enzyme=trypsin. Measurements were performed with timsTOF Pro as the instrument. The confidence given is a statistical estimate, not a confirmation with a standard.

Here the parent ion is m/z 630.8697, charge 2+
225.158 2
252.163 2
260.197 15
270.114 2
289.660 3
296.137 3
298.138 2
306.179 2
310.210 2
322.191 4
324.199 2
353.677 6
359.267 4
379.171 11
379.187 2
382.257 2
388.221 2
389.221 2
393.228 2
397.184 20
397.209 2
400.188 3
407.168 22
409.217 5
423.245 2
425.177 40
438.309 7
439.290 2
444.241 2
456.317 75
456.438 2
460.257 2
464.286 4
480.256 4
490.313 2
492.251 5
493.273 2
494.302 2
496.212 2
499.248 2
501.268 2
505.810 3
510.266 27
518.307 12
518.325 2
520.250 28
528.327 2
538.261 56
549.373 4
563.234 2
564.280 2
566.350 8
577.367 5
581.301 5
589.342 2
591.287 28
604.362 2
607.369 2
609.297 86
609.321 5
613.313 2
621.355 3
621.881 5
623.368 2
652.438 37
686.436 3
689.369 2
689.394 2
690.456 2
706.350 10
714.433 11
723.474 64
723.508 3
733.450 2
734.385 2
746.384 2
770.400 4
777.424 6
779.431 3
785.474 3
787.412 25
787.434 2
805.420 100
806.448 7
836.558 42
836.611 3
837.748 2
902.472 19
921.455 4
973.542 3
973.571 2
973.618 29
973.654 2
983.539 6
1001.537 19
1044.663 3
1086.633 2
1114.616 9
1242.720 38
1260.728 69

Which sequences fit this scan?
ESAHLAPVPVLK (very strong)

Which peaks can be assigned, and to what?
805.420: b8+ | 609.297: b6+ | 456.317: y4+ | 1260.728: precursor+ | 723.474: y7+ | 538.261: b5+ | 836.558: y8+ | 425.177: b4+ | 652.438: y6+ | 973.618: y9+ | 591.287: b6-H2O+ | 520.250: b5-H2O+ | 510.266: a5+ | 787.412: b8-H2O+ | 407.168: b4-H2O+ | 397.184: a4+ | 1001.537: b10+ | 902.472: b9+ | 260.197: y2+ | 706.350: b7+ | 1114.616: b11+ | 566.350: y11++ | 438.309: y4-H2O+ | 353.677: b7++ | 777.424: a8+ | 581.301: a6+ | 409.217: internal SAHL | 359.267: y3+ | 296.137: internal SAH | 973.542: a10+ | 1044.663: y10+ | 1086.633: a11+ | 439.290: y4-NH3+ | 310.210: internal PVL